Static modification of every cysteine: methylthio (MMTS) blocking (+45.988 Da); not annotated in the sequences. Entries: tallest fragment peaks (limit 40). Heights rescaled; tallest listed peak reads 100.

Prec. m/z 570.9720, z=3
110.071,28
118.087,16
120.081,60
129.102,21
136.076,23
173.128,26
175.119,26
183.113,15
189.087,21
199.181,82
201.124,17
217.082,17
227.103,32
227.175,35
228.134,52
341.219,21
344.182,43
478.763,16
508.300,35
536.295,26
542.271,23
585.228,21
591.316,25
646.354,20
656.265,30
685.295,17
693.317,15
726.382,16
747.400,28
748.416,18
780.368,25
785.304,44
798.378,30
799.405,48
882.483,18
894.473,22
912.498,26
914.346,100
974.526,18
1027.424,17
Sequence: DTLSIHYLM[Oxidation]LPHVR
P(correct): 90%
Formula: C77H123N21O21S
Monoisotopic mass: 1709.8923 Da
Mass error: +1.1 ppm
Backbone bonds with an ion: 4 of 13
Source protein: Isoleucine--tRNA ligase, cytoplasmic (Iars1, F1LS86)
Measured neutral mass: 1709.894 Da
Peak annotations: y4 at 508.300 | immonium H at 110.071 | y1 at 175.119 | y9 2+ at 591.316 | immonium Y at 136.076 | a2 at 189.087 | b2 at 217.082
Likely co-fragmented peptide: LNLGTVGFYR, 2+, precursor 570.31. Ions: b2 at 228.134 | b3 at 341.219 | y4 at 542.271 | y7 at 799.405 | y8 at 912.498

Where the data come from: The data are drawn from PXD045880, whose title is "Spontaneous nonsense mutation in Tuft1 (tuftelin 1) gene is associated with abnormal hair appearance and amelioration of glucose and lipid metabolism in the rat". Material from Rattus norvegicus was analysed. Proteolytic enzyme: trypsin. MS instrument: Orbitrap Exploris 480 | fragmentation: HCD.